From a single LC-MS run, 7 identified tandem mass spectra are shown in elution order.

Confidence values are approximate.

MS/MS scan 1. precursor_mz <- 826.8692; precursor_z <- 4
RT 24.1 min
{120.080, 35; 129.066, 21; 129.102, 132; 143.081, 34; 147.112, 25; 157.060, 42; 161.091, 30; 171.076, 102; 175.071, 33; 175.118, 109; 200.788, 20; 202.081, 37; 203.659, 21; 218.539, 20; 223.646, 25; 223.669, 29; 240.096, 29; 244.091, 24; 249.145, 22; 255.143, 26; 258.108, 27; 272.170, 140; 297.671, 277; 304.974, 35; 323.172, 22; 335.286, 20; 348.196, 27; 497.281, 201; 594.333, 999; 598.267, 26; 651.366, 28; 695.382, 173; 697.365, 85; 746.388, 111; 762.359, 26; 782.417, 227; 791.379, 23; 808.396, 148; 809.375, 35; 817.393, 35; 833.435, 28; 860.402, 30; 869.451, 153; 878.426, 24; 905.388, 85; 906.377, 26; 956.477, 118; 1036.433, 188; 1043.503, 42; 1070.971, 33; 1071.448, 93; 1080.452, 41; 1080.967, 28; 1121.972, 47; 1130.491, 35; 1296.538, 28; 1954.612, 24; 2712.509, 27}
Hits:
1. KLNSSSSSSNSSNEREDFDSTSSSSTPPQPR at M+2 (confidence 0.90)
Modifications: none
Chemical formula: C130H208N42O59
From protein: Cullin-4B (Cul4b, A2A432)
Organism: Mus musculus
Observed mass: 3303.448 Da (M+2 peak)
Peak assignments: 120.080 is imm F; 157.060 is int SS-18; 175.071 is int SS; 175.118 is y(1); 202.081 is int NS; 244.091 is int NE; 249.145 is y(4)^2+; 255.143 is y(2)-17; 272.170 is y(2); 297.671 is y(5)^2+; 323.172 is int PPQ; 348.196 is y(6)^2+; 497.281 is y(4); 594.333 is y(5); 695.382 is y(6); 782.417 is y(7); 791.379 is b(8); 860.402 is b(9)-18; 869.451 is y(8); 878.426 is b(9); 905.388 is b(17)^2+; 956.477 is y(9); 1036.433 is b(19)^2+; 1043.503 is y(10); 1070.971 is b(20)-18^2+; 1071.448 is b(20)-17^2+; 1121.972 is b(21)-17^2+; 1130.491 is b(21)^2+

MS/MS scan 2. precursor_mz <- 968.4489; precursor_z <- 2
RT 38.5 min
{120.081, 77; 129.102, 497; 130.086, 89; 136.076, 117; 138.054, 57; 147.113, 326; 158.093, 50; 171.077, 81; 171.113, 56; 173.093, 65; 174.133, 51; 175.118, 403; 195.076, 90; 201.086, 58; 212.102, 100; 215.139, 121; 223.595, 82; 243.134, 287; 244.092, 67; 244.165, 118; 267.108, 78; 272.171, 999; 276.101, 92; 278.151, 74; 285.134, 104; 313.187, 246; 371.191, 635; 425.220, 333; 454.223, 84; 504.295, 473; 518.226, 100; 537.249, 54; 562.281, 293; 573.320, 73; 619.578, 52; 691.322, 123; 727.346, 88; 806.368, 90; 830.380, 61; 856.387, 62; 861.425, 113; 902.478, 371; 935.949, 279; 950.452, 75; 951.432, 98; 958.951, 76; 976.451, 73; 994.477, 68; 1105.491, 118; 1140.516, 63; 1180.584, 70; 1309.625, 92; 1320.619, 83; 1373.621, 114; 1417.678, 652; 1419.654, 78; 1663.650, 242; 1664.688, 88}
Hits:
1. LEQM(+15.99)PSKEDAVEHFMK at M+1 (confidence 0.99)
Modifications: oxidation on M4
Chemical formula: C83H131N21O28S2
From protein: Poly [ADP-ribose] polymerase (Parp1, Q921K2)
Organism: Mus musculus
Observed mass: 1934.883 Da (M+1 peak)
Peak assignments: 120.081 is imm F; 129.102 is y(1)-18; 130.086 is y(1)-17; 147.113 is y(1); 215.139 is a(2); 243.134 is b(2); 278.151 is y(2); 313.187 is int PSK; 371.191 is b(3); 425.220 is y(3); 518.226 is b(4); 562.281 is y(4); 691.322 is y(5); 861.425 is y(7); 935.949 is precursor-64^2+; 958.951 is precursor-18^2+; 976.451 is y(8); 1105.491 is y(9); 1180.584 is b(11)-64; 1309.625 is b(12)-64; 1320.619 is y(11); 1373.621 is b(12); 1417.678 is y(12)

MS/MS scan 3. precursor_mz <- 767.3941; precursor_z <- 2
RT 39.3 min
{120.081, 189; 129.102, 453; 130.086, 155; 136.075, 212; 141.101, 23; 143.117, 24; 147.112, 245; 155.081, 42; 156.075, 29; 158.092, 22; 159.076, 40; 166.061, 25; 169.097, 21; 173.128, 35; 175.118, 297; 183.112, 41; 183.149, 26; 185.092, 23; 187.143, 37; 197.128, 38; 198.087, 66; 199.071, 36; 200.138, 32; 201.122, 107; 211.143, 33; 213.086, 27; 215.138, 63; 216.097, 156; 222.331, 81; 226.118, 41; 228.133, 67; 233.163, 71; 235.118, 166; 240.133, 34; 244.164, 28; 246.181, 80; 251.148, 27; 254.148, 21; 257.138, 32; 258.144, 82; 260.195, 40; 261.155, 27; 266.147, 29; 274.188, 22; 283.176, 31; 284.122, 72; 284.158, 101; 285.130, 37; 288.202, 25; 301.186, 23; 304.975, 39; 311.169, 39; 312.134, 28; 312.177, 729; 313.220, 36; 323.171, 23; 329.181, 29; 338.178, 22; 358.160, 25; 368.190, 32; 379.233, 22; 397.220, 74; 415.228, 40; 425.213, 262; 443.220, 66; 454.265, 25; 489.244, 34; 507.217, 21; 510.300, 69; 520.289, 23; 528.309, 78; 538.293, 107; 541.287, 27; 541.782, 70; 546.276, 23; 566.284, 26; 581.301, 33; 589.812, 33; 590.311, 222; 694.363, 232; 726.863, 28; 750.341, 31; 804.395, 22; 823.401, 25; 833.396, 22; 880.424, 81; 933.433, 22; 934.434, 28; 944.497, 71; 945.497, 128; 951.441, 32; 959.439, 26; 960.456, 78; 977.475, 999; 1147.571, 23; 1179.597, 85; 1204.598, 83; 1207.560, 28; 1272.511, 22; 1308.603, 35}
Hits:
1. GGTLGGIPGEPAVDHR at M+1 (confidence 0.99)
Modifications: none
Chemical formula: C65H105N21O22
From protein: Protein FAM193B (Fam193b, Q3U2K0)
Organism: Mus musculus
Observed mass: 1532.774 Da (M+1 peak)
Peak assignments: 141.101 is int PA-28; 155.081 is int PG; 158.092 is y(1)-17; 159.076 is int GT; 169.097 is int PA; 175.118 is y(1); 183.149 is int IP-28; 187.143 is int TL-28; 197.128 is int TL-18; 198.087 is b(3)-18; 211.143 is int IP; 215.138 is int TL; 216.097 is b(3); 228.133 is int LGG; 284.122 is int PGE; 301.186 is a(4); 311.169 is b(4)-18; 312.177 is y(2); 329.181 is b(4); 368.190 is b(5)-18; 415.228 is a(6); 425.213 is b(6)-18; 443.220 is b(6); 489.244 is y(9)^2+; 538.293 is b(7)-18; 694.363 is y(6); 823.401 is y(7); 880.424 is y(8); 960.456 is y(9)-17; 977.475 is y(9); 1147.571 is y(11); 1204.598 is y(12)

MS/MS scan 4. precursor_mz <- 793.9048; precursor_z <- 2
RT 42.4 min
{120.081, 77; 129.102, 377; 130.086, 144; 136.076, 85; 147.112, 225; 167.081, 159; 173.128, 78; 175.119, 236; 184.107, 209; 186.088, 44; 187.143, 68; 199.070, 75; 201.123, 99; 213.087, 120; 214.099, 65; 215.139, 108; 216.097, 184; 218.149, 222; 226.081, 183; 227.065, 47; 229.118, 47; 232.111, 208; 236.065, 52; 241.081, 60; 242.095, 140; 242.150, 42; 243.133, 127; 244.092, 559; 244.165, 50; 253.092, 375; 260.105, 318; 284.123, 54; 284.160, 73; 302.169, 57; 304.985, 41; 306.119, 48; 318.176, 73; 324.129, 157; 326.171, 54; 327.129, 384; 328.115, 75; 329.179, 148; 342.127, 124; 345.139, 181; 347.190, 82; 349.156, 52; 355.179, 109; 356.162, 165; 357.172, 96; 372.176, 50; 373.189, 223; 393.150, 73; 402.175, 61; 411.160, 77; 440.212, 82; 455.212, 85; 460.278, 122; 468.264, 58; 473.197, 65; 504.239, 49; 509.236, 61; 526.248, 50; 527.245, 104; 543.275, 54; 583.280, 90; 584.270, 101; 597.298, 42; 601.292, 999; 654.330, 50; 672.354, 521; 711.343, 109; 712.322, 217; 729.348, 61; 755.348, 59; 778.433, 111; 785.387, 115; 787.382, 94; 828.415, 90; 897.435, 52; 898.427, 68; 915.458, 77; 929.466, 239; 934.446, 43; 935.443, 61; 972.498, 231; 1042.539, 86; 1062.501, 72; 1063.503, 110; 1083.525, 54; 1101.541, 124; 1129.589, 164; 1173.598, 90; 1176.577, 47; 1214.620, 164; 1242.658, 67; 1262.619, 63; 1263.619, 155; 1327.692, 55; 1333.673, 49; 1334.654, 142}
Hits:
1. NETLSITVQPGEGNK (confidence 0.90)
Modifications: none
Chemical formula: C66H111N19O26
Error: +0.2 ppm
From protein: Structural maintenance of chromosomes protein 6 (Smc6, Q924W5)
Organism: Mus musculus
Observed mass: 1585.795 Da
Peak assignments: 129.102 is y(1)-18; 130.086 is y(1)-17; 147.112 is y(1); 173.128 is int LS-28; 187.143 is int TL-28; 201.123 is int LS; 215.139 is int TL; 216.097 is a(2); 226.081 is b(2)-18; 227.065 is b(2)-17; 244.092 is b(2); 284.123 is int PGE; 284.160 is int TLS-18; 302.169 is int TLS; 318.176 is y(3); 327.129 is b(3)-18; 328.115 is b(3)-17; 329.179 is int TVQ; 345.139 is b(3); 440.212 is b(4)-18; 504.239 is y(5); 527.245 is b(5)-18; 583.280 is y(6)-18; 584.270 is y(6)-17; 601.292 is y(6); 672.354 is y(13)^2+; 711.343 is y(7)-18; 712.322 is y(7)-17; 729.348 is y(7); 785.387 is precursor-17^2+; 828.415 is y(8); 929.466 is y(9); 1042.539 is y(10); 1129.589 is y(11); 1242.658 is y(12)
Looks chimeric with: QMILEGKDPDLEAK (2+), giving 218.149 is y(2); 260.105 is b(2); 347.190 is y(3); 373.189 is b(3); 460.278 is y(4); 787.382 is y(7); 915.458 is b(8); 972.498 is y(9); 1101.541 is y(10); 1214.620 is y(11)

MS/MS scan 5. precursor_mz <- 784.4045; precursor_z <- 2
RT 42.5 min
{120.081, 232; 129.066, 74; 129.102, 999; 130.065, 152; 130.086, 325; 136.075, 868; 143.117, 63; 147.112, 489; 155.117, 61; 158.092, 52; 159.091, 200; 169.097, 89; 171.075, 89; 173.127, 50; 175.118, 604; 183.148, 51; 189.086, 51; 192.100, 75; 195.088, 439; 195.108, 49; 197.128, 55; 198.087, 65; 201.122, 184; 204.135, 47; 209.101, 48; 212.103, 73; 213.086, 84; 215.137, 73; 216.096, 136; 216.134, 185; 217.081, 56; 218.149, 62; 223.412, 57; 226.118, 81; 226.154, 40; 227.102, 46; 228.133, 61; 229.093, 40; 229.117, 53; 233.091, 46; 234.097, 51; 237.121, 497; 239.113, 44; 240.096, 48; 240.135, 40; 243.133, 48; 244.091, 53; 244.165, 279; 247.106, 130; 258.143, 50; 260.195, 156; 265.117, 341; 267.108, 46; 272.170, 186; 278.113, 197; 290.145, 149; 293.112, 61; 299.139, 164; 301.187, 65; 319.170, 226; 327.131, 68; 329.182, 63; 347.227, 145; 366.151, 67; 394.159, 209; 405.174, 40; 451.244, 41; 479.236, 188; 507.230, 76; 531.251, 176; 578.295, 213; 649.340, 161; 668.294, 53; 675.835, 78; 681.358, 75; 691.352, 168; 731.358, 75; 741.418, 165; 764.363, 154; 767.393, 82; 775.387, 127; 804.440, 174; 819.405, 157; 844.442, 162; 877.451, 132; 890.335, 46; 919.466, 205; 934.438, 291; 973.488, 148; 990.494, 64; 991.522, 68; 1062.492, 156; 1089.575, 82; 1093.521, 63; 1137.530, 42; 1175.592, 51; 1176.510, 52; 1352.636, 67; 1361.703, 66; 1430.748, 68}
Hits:
1. HGGGGIVAN(+0.98)LSEQSLK (confidence 0.99)
Modifications: deamidation on N9
Chemical formula: C66H110N20O24
Error: -3.7 ppm
From protein: Protein phosphatase 1 regulatory subunit 7 (Ppp1r7, Q3UM45)
Organism: Mus musculus
Observed mass: 1566.794 Da
Peak assignments: 129.102 is y(1)-18; 130.086 is y(1)-17; 147.112 is y(1); 195.088 is b(2); 228.133 is int GGI; 229.093 is int GGGG; 234.097 is b(3)-18; 260.195 is y(2); 329.182 is int QSL; 347.227 is y(3); 366.151 is b(5); 479.236 is b(6); 578.295 is b(7); 649.340 is b(8); 691.352 is y(6); 764.363 is b(9); 775.387 is precursor-18^2+; 804.440 is y(7); 877.451 is b(10); 919.466 is y(8); 973.488 is y(9)-17; 990.494 is y(9); 1089.575 is y(10); 1093.521 is b(12); 1430.748 is y(15)

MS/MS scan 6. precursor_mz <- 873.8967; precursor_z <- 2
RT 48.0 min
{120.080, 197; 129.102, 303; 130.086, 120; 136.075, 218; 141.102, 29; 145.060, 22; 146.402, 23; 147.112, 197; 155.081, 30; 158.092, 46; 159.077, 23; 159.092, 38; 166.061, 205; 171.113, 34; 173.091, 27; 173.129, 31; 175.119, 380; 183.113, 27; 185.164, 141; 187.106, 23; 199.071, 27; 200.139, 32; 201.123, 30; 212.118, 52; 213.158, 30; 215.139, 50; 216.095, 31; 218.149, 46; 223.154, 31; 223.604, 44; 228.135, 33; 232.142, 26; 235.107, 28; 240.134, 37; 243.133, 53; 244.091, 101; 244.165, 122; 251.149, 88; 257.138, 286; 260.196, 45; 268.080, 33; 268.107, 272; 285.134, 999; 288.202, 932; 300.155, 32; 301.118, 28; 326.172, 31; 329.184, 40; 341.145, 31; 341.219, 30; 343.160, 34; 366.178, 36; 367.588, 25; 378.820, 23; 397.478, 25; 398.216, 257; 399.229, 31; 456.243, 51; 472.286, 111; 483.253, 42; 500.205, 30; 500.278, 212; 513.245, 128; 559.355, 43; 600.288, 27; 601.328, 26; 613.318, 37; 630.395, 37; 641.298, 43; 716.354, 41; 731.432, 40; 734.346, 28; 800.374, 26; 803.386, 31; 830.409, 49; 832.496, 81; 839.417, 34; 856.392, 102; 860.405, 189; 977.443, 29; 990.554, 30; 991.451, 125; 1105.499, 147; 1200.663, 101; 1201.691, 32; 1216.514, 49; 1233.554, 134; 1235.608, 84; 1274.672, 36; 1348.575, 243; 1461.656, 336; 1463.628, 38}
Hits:
1. FHLDQNMGSSEPDLR at M+1 (confidence 0.99)
Modifications: none
Chemical formula: C73H112N22O26S
From protein: Protein WWC2 (Wwc2, Q6NXJ0)
Organism: Mus musculus
Observed mass: 1745.779 Da (M+1 peak)
Peak assignments: 120.080 is imm F; 145.060 is int GS; 158.092 is y(1)-17; 175.119 is y(1); 216.095 is int DQ-28; 223.154 is int HL-28; 244.091 is int DQ; 251.149 is int HL; 257.138 is a(2); 285.134 is b(2); 288.202 is y(2); 326.172 is int PDL; 366.178 is int HLD; 398.216 is b(3); 483.253 is y(4)-17; 500.278 is y(4); 513.245 is b(4); 641.298 is b(5); 716.354 is y(6); 803.386 is y(7); 860.405 is y(8); 991.451 is y(9); 1105.499 is y(10); 1216.514 is y(11)-17; 1233.554 is y(11); 1348.575 is y(12); 1461.656 is y(13)

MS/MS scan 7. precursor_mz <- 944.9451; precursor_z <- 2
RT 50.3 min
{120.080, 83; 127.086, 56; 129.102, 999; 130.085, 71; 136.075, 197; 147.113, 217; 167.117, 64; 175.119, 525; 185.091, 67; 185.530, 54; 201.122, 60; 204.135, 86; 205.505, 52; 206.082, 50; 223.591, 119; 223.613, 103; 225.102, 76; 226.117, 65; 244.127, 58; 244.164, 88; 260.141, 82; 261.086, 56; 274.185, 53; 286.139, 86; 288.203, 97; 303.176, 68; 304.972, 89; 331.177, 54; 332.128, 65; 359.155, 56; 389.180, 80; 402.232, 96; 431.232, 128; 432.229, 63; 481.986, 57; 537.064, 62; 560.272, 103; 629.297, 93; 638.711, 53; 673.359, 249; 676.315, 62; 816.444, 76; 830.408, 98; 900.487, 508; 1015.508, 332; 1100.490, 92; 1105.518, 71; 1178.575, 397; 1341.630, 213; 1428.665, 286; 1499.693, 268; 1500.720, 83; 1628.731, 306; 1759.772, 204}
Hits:
1. KMEASYYDNIIEQQR at M+1 (confidence 0.99)
Modifications: none
Chemical formula: C81H126N22O28S
From protein: Dedicator of cytokinesis protein 3 (Dock3, Q8CIQ7)
Organism: Mus musculus
Observed mass: 1887.876 Da (M+1 peak)
Peak assignments: 136.075 is imm Y; 175.119 is y(1); 260.141 is b(2); 261.086 is int ME; 303.176 is y(2); 332.128 is int MEA; 389.180 is b(3); 431.232 is y(3); 560.272 is y(4); 673.359 is y(5); 900.487 is y(7); 1015.508 is y(8); 1178.575 is y(9); 1341.630 is y(10); 1428.665 is y(11); 1499.693 is y(12); 1628.731 is y(13); 1759.772 is y(14)

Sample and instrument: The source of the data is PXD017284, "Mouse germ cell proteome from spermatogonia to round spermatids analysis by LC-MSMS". The sample under study is from Mus musculus. The sample: material: male germ cells; fraction: fraction 1. Enzyme used for proteolysis: trypsin. Spectra were recorded on Q Exactive HF using HCD fragmentation.